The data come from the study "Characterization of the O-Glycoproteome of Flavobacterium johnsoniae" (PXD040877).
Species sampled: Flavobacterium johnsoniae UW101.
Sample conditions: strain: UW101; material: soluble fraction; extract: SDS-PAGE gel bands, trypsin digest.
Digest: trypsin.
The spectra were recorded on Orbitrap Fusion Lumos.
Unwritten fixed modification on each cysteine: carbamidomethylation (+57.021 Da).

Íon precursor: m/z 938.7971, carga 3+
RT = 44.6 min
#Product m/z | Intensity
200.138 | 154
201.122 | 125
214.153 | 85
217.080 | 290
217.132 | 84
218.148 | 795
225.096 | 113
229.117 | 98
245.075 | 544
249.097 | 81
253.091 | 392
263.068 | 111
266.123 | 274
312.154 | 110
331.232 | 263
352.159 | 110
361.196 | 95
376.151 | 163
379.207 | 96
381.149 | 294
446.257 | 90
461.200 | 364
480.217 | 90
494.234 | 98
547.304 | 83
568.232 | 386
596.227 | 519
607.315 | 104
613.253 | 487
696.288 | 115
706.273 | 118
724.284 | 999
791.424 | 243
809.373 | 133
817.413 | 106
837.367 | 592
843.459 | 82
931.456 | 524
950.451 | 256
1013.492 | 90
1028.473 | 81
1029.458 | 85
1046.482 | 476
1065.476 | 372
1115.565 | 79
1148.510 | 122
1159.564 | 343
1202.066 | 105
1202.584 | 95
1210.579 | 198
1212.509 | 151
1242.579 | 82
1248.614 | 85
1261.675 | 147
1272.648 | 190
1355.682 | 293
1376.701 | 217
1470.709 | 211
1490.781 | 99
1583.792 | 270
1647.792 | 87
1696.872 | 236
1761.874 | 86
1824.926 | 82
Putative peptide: DEVDHQILDM[+15.9949]LIDNTRVPFTDIAK [99%]
Elemental formula: C122H196N32O42S; Precursor mass error: -7.5 ppm; Intensity explained: 65%; Cleavages seen: 14 of 23; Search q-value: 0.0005; Precursor neutral mass: 2813.369 Da
Annotation:
200.138	y2-H2O
201.122	y2-NH3
217.080	a2
218.148	y2
225.096	internal DH-CO
229.117	internal EV
245.075	b2
253.091	internal DH
263.068	internal DM[+15.9949]
266.123	internal HQ
331.232	y3
352.159	internal VDH
376.151	internal LDM[+15.9949]
379.207	internal HQI
381.149	internal DHQ
446.257	y4
461.200	internal PFTD
480.217	internal VDHQ
494.234	internal DHQI
547.304	y5
568.232	a5
596.227	b5
696.288	a6
706.273	b6-H2O
724.284	b6
791.424	y7
809.373	a7
837.367	b7
950.451	b8
1065.476	b9
1148.510	b10-CH4SO
1212.509	b10
1242.579	b21^2
1261.675	y11
1376.701	y12